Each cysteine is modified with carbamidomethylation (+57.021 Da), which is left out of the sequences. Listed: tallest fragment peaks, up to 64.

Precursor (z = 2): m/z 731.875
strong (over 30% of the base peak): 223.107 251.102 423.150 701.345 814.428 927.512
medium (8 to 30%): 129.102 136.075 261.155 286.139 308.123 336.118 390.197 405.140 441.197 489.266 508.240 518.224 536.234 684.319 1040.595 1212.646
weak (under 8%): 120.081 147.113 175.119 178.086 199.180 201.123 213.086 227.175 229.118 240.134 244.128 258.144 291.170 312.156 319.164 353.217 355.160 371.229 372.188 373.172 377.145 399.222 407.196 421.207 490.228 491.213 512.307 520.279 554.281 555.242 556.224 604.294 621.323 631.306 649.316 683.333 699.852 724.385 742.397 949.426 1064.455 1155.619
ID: no confident match
Neutral mass: 1461.735 Da

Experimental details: The proteins had been digested by trypsin.